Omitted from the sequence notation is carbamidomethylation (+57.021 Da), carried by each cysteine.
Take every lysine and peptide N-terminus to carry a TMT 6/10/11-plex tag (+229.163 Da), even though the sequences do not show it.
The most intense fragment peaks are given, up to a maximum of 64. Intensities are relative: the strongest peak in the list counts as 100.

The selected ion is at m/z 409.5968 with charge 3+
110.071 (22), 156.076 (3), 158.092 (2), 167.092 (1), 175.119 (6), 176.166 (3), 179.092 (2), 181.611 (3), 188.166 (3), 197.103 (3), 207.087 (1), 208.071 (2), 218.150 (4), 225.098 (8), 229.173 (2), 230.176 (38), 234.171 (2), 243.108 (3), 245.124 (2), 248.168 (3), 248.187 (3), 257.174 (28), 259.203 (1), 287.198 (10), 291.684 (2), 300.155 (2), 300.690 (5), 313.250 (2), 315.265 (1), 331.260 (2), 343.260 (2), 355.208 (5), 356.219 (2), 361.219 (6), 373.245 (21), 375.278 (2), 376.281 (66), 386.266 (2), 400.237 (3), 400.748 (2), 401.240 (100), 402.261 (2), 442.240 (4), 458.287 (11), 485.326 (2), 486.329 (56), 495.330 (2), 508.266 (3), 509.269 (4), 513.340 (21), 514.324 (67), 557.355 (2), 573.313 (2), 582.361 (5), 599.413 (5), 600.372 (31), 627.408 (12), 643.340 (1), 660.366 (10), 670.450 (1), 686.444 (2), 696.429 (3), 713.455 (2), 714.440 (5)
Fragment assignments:
mz,ion
401.240,b2
514.324,b3
376.281,y1
486.329,a3
600.372,y3
257.174,y2++
110.071,imm(H)
373.245,a2
513.340,y2
627.408,b4
287.198,b1
300.690,y3++
714.440,b5
582.361,y3-H2O
599.413,a4
696.429,b5-H2O
686.444,a5
713.455,y4
291.684,y3-H2O++
495.330,y2-H2O
259.203,a1
Leading candidate: GNLISHK
Chance of being right: 0.95
Lower-ranked matches: none found
Modified residues: only the fixed ones
Share of listed intensity explained: 74%
Cleavages seen: 6 of 6
Protein's organism: Escherichia coli

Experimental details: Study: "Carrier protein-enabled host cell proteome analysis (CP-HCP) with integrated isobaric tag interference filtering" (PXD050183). The sample comes from Escherichia coli. Sample details: strain: DH5-alpha; material: cell lysate digest; medium: LB broth. The digest was prepared with trypsin. The peptide ions were fragmented by HCD; the mass spectrometer was Orbitrap Fusion.